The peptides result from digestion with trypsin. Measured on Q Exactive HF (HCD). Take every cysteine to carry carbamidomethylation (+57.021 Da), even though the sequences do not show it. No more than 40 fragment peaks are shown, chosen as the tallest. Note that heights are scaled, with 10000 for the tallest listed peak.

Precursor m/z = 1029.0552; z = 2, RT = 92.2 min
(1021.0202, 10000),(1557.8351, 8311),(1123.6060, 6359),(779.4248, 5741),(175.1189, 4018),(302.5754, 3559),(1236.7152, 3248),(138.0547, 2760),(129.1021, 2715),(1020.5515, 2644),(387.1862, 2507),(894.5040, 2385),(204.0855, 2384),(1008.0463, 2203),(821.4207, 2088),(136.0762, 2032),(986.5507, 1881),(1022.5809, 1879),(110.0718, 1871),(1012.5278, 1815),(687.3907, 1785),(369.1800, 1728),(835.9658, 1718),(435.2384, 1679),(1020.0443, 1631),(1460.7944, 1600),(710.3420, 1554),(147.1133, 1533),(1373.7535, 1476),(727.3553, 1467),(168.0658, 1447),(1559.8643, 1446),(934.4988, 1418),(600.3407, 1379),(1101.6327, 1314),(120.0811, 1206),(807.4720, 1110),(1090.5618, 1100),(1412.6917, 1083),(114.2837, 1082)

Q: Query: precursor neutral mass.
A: The expression (m/z − 1.00728) × 2 evaluates to 2056.096 Da.

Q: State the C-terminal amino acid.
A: R, that is, arginine.

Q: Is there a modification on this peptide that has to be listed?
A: No modification to report.

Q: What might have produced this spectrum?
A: LGSELPSHITQSGSVLYIR (99%)

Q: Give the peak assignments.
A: Imm-H = 110.0718, Imm-Y = 136.0762, y1 = 175.1189, b4-18 = 369.1800, b4 = 387.1862, internal LPSH = 435.2384, y12^2 = 687.3907, y14^2 = 779.4248, y7 = 807.4720, b8 = 821.4207, y15^2 = 835.9658, y8 = 894.5040, b9 = 934.4988, precursor-18^2 = 1020.0443, precursor-17^2 = 1020.5515, y10 = 1123.6060, y12 = 1373.7535, y13 = 1460.7944, y14 = 1557.8351

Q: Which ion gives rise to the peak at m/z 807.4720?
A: It is y7 at m/z 807.4720: the last 7 residues (GSVLYIR), charge 1+.

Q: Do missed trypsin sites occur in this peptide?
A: None present.